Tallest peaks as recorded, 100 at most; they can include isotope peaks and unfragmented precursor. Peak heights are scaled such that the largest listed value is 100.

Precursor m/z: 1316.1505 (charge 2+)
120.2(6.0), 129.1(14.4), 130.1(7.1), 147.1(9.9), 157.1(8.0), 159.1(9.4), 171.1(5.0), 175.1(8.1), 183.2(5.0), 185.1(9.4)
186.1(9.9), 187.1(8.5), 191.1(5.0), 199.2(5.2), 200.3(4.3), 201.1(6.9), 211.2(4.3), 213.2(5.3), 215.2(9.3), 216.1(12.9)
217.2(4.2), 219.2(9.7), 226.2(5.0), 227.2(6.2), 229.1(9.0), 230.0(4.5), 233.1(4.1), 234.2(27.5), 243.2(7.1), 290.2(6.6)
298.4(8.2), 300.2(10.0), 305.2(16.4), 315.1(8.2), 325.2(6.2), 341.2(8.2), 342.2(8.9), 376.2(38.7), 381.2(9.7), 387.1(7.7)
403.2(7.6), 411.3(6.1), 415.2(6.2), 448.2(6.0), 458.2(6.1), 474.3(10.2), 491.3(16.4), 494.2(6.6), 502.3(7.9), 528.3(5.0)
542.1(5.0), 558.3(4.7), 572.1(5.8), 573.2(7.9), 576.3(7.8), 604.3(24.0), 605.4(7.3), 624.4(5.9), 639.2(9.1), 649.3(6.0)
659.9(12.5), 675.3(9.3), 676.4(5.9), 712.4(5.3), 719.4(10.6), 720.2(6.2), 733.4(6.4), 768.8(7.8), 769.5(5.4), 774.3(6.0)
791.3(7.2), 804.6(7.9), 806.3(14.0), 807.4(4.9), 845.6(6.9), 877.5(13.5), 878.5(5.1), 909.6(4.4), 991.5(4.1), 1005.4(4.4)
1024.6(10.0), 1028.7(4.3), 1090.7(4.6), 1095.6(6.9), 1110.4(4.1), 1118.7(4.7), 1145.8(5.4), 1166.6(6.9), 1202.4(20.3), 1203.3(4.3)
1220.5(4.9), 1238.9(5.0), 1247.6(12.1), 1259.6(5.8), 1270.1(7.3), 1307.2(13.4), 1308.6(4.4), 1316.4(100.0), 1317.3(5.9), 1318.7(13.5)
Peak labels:
immonium F: 120.2
y1-H2O: 129.1
y1: 147.1
a2: 201.1
b2-H2O: 211.2
b2: 229.1
y2: 234.2
y3: 305.2
b3: 342.2
y4: 376.2
b4-H2O: 411.3
y5: 491.3
y6: 604.3
y6 M+1: 605.4
y7: 719.4
y8: 806.3
y8 M+1: 807.4
y9: 877.5
b8: 1005.4
y10: 1024.6
y11: 1095.6
b9: 1118.7
y21 2+: 1145.8
y12: 1166.6
y22 2+: 1202.4
b10: 1247.6
y23 2+: 1259.6
prec-H2O 2+: 1307.2
b11: 1318.7
Likeliest peptide: LDLSQYRELEAFAAFASDLDAASK
ID confidence: 99%
Not ruled out: -
Modified residues: none
Precursor mass error: +0.0 ppm
Explained intensity: 37%
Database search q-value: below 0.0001
Protein: ATP synthase subunit alpha (atpA, A0R202)
Position in protein: 395-418
Species: Mycolicibacterium smegmatis
Neutral mass: 2630.286 Da
Stretches of unproven order: S4-E8

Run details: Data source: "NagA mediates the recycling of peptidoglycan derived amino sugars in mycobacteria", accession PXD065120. The sample material stems from Mycolicibacterium smegmatis. Sample details: material: whole cells; medium: Middlebrook 7H9; time: mid-exponential phase (OD600 0.8); genotype: wild type. The peptides result from digestion with trypsin. Data were collected on Orbitrap Fusion. Fragments were measured at unit resolution, so match them within 0.5 m/z.